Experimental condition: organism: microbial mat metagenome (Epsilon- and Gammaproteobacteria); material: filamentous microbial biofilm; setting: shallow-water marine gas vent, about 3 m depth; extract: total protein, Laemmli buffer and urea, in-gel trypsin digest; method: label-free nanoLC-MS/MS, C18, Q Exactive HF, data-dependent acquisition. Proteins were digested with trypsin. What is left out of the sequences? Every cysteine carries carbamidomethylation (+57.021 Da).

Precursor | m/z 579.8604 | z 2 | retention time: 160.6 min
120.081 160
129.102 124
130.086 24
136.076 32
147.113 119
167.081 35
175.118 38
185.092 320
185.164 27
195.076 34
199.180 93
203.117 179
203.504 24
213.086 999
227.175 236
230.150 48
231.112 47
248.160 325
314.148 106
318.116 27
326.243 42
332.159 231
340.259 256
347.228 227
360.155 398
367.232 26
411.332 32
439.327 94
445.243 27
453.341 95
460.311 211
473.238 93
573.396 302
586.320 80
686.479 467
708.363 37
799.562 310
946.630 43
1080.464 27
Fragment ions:
imm F: 120.08
y1-H2O: 129.10
y1-NH3: 130.09
y1: 147.11
a2: 185.09
b2-H2O: 195.08
int(IL-CO): 199.18
b2: 213.09
int(IL): 227.18
y2-H2O: 230.15
y2: 248.16
int(LLV): 326.24
a3: 332.16
int(ILL): 340.26
y3: 347.23
b3: 360.16
int(LLLV): 439.33
a4: 445.24
int(ILLL): 453.34
y4: 460.31
b4: 473.24
y5: 573.40
b5: 586.32
y6: 686.48
y7: 799.56
y8: 946.63
What it could be:
1. (+26)-EGFILLLVTK - high
Modified residues: an acetaldehyde adduct on the N-terminus; Calculated mass: 1157.7060 Da; Mass error: +0.2 ppm; Matched intensity: 89%; Residues whose order the peaks leave open: E1-G2